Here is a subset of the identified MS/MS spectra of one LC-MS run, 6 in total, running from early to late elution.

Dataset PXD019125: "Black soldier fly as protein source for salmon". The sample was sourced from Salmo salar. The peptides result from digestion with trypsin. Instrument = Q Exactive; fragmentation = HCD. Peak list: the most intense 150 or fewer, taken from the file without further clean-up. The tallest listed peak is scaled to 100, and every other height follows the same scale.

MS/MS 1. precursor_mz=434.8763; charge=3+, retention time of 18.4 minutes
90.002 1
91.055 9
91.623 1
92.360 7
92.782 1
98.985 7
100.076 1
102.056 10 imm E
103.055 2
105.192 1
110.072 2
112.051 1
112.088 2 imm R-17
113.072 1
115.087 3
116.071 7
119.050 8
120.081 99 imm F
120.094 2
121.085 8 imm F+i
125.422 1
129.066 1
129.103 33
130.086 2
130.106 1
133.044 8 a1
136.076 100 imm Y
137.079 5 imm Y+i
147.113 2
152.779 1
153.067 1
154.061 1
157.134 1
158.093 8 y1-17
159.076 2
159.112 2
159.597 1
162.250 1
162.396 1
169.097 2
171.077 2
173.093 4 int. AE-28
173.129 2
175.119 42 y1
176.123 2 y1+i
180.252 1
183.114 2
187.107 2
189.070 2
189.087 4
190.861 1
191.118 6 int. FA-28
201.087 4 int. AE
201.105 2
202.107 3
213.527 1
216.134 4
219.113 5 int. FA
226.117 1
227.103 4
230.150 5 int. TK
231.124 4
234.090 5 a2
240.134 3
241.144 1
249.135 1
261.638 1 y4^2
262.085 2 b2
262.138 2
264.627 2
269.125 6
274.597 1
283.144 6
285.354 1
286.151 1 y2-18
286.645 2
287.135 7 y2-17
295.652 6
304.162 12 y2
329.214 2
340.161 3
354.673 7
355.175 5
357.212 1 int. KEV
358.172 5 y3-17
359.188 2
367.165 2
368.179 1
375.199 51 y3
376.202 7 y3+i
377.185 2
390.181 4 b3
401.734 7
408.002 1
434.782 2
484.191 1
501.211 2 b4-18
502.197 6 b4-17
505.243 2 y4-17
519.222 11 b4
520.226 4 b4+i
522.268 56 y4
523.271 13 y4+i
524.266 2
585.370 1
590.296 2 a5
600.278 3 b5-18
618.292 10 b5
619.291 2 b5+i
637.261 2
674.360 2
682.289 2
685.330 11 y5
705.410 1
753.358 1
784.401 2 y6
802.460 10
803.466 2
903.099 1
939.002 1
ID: C[Carbamidomethyl]TKEVYFAER
Confidence in the match: high

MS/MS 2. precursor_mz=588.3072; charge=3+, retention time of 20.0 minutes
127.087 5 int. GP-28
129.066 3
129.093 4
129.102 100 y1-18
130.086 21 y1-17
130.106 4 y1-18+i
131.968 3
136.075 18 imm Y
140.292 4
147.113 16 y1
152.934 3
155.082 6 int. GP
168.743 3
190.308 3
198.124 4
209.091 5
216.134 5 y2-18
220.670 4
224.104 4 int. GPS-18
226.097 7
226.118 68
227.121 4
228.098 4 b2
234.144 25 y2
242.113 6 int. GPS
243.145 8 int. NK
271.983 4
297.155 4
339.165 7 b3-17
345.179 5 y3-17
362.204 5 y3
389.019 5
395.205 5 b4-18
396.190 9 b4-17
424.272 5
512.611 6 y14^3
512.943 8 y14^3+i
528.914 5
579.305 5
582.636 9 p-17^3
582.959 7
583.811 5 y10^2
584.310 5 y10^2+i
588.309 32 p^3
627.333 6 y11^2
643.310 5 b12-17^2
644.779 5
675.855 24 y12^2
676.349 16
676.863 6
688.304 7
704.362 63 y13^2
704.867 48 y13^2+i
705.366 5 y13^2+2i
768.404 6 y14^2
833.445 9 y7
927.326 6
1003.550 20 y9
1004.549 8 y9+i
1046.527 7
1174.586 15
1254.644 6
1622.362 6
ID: [Acetyl]-ANKGPSYGLSREVQSK
Confidence in the match: high

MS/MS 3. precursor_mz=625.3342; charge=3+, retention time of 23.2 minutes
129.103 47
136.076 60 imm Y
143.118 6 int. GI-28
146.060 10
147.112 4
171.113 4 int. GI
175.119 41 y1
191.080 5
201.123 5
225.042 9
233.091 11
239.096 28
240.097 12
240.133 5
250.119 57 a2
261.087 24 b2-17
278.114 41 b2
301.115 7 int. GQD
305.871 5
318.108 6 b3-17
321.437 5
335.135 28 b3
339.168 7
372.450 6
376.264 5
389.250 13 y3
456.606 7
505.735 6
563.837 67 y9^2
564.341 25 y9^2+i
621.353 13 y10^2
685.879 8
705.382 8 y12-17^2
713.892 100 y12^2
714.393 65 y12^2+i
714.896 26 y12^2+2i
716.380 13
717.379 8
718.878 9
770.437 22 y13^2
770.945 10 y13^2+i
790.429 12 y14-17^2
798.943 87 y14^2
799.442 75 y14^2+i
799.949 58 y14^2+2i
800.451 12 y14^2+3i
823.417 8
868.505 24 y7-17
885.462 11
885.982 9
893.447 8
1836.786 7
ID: NYGIGQDIQPKRDLTR
Confidence in the match: fairly high

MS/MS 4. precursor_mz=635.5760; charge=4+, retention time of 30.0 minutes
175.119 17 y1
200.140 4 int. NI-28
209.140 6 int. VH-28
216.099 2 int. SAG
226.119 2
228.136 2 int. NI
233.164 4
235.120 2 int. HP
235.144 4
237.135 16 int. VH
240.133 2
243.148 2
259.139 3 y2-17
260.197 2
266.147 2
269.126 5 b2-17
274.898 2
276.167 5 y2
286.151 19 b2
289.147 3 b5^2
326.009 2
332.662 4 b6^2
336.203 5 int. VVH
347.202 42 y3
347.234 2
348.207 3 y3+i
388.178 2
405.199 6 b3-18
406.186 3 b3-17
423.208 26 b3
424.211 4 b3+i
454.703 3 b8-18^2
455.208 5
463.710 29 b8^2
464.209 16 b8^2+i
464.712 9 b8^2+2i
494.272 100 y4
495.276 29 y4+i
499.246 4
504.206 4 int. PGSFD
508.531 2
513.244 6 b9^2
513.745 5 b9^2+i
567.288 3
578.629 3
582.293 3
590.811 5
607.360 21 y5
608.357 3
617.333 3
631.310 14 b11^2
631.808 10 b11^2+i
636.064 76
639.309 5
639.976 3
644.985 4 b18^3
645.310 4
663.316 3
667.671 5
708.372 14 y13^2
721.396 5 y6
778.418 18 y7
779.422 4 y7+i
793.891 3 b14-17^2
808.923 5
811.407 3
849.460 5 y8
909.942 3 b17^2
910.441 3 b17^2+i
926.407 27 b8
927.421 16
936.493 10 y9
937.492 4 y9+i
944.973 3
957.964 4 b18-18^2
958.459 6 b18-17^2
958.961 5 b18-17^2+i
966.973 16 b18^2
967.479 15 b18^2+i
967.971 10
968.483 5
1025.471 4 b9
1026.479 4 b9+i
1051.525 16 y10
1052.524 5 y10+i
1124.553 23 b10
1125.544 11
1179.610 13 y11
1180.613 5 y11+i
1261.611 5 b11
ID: ERHPGSFDVVHVKDSAGNIFATR
Confidence in the match: high

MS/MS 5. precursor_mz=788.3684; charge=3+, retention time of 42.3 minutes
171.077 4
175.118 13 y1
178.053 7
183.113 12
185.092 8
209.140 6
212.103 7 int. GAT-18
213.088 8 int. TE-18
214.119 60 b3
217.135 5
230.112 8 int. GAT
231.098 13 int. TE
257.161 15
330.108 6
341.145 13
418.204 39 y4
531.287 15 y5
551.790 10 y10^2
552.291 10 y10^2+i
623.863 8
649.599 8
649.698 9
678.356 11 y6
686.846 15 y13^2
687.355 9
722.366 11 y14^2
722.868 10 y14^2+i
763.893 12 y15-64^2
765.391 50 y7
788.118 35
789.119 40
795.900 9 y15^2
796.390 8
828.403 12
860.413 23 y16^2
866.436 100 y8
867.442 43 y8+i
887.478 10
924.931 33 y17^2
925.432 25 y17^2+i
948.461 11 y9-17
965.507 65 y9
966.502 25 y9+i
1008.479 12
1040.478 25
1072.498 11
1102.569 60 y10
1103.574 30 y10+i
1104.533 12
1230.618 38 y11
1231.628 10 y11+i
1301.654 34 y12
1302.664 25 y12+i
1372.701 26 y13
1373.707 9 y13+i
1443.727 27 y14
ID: GVGATEEEM[Oxidation]AAAQHVTSFLGGER
Confidence in the match: high

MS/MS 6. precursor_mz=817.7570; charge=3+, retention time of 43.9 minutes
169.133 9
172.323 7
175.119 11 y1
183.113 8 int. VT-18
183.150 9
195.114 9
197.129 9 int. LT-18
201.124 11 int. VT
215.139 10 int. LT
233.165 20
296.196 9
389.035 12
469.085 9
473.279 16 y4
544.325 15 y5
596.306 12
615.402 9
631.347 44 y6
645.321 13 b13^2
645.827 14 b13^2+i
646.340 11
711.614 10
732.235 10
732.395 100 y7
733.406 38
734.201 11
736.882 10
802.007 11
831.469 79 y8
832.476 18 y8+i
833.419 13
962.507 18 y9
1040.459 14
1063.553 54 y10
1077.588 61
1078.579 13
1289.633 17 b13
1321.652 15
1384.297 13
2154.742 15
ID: LGPLTAKDSGDYAVTMVTSAAVQR
Confidence in the match: fairly high